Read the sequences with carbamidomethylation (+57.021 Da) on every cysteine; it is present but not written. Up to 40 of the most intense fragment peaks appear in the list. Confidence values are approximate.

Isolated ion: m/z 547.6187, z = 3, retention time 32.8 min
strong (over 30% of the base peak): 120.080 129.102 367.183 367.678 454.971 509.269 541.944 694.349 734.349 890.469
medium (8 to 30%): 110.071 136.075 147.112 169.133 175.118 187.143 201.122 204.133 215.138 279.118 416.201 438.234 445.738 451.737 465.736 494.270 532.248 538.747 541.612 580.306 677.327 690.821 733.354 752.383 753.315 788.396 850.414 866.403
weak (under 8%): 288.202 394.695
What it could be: {"QEHKLDPVNAASFGK": "99%"}
Mods: none; Theoretical neutral mass: 1639.8318 Da; Residues whose order the peaks leave open: Q1-D6, P7-V8, S12-F13
Peak identities: y7 694.35 | y1-H2O 129.10 | y9 890.47 | b6-NH3++ 367.68 | b6-H2O++ 367.18 | b6-NH3 734.35 | prec-NH3+++ 541.94 | imm(F) 120.08 | y5 509.27 | b8-NH3++ 465.74 | y9++ 445.74 | prec-H2O+++ 541.61 | y4 438.23 | y6 580.31 | b6-H2O 733.35 | y1 147.11 | y7-NH3 677.33 | internal HKLD 494.27 | b7-NH3++ 416.20 | y2 204.13 | imm(H) 110.07

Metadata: The origin of the sample is Homo sapiens. Fragmentation mode: HCD.